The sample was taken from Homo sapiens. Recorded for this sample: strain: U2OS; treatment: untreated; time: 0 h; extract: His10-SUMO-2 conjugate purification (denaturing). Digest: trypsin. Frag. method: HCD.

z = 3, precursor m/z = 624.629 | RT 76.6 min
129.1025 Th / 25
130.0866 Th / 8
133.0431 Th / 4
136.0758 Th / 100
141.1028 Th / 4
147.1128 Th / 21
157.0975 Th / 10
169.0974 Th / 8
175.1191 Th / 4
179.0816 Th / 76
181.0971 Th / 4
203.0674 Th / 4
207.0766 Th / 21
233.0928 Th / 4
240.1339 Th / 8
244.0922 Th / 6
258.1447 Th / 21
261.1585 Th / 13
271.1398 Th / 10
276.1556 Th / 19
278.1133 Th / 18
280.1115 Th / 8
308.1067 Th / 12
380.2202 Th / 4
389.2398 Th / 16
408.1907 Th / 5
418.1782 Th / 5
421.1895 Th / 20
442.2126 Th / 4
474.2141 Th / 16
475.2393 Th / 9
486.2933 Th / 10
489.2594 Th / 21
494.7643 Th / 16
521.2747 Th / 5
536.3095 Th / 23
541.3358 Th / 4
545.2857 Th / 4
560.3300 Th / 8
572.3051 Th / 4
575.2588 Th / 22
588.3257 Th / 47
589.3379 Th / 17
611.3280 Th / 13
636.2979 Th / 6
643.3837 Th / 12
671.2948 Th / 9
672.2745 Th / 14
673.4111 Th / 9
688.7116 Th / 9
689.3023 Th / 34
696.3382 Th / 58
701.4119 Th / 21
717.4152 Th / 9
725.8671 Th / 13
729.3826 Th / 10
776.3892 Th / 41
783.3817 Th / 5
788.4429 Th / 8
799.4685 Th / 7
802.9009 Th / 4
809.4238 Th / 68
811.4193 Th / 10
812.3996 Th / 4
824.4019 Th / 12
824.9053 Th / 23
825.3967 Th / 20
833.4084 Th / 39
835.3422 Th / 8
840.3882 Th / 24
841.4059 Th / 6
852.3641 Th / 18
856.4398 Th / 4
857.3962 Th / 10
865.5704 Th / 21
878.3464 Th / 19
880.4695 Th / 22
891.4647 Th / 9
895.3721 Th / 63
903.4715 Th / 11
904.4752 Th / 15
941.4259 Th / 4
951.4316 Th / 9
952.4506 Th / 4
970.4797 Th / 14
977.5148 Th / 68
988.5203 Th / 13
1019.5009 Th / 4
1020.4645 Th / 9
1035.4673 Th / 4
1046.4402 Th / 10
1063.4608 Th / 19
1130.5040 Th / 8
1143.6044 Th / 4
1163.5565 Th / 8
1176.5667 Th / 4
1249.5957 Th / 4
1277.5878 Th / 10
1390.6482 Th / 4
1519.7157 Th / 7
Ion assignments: 129.1025 is y(1)-H2O; 130.0866 is y(1)-NH3; 133.0431 is immonium C(cam); 136.0758 is immonium Y; 141.1028 is int(PA-CO); 147.1128 is y(1); 169.0974 is int(PA); 179.0816 is a(1); 207.0766 is b(1); 258.1447 is y(2)-H2O; 261.1585 is int(FL); 276.1556 is y(2); 280.1115 is int(C[Carbamidomethyl]F-CO); 308.1067 is int(C[Carbamidomethyl]F); 389.2398 is y(3); 421.1895 is int(LC[Carbamidomethyl]F); 442.2126 is int(PALC[Carbamidomethyl]); 474.2141 is int(MRAD); 489.2594 is y(8) 2+; 536.3095 is y(4); 696.3382 is y(5); 725.8671 is y(12) 2+; 776.3892 is y(13) 2+; 809.4238 is y(6); 824.4019 is y(14)-H2O 2+; 824.9053 is y(14)-H2O 2+ isotope; 833.4084 is y(14) 2+; 878.3464 is b(7)-NH3; 880.4695 is y(7); 895.3721 is b(7); 977.5148 is y(8); 1035.4673 is a(9); 1046.4402 is b(9)-NH3; 1063.4608 is b(9)
Suggested sequence: [Carbamyl]-YNTMRADPALC[Carbamidomethyl]FLEK
How sure: 99%
Mods: carbamylation on the N-terminus and carbamidomethylation on C11
Calculated mass: 1870.8706 Da
Share of listed intensity explained: 58%
Backbone bonds with an ion: 11 of 14
Protein: Chromodomain-helicase-DNA-binding protein 8 (CHD8, Q9HCK8)
Location: 1645-1659
Protein's organism: Homo sapiens
Residues whose order the peaks leave open: M4-D7